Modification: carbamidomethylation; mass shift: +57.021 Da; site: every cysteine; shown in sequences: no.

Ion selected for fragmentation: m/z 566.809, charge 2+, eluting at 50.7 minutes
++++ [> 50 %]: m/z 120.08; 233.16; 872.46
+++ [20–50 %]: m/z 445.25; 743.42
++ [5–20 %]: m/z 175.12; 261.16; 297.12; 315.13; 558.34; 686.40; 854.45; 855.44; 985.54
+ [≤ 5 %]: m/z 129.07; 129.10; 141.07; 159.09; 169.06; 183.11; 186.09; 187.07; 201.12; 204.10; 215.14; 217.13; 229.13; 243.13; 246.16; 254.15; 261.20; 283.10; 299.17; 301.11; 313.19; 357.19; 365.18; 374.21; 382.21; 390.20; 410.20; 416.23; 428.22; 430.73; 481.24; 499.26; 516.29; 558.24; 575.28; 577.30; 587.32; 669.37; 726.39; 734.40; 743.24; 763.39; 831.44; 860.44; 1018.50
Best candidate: FIEGQIAQAR - firm
Modified residues: none | Chemical formula: C50H81N15O15 | Calculated mass: 1131.6037 Da | Bond coverage: 9 of 9 | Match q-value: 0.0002 | Protein match: peptidylprolyl isomerase (RvY_02474-1, A0A1D1UN63) | Residues: 160-169 | Protein's organism: Ramazzottius varieornatus | Observed mass: 1131.603 Da | Order not shown by the fragments: none
Assignments: y8 at 872.46; a2 at 233.16; F immonium at 120.08; y7 at 743.42; y4 at 445.25; b2 at 261.16; y5 at 558.34; y8-H2O at 854.45; EGQ-H2O internal at 297.12; y6 at 686.40; y1 at 175.12; y8-NH3 at 855.44; y9 at 985.54; EGQ internal at 315.13; y3 at 374.21; y2 at 246.16; IE internal at 243.13; b3 at 390.20; IE-CO internal at 215.14; EG-H2O internal at 169.06; GQ internal at 186.09; y7-NH3 at 726.39; y6-NH3 at 669.37; EG internal at 187.07; y3-NH3 at 357.19; y2-NH3 at 229.13; QIA internal at 313.19; GQI internal at 299.17; b5 at 575.28

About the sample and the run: Organisms in this study: Ramazzottius varieornatus and Hypsibius exemplaris. Storage cells from 100 starved adults per replicate isolated in HBSS, filtered (35 µm), processed with iST kit (lysis, trypsin digestion); nanoLC C18 120 min gradient, Orbitrap Exploris 480 with FAIMS (CV -45/-60), DDA HCD. Sample conditions: material: storage cells; treatment: starved 48 h. Proteolysis was carried out with trypsin. Acquisition: HCD on Orbitrap Exploris 480.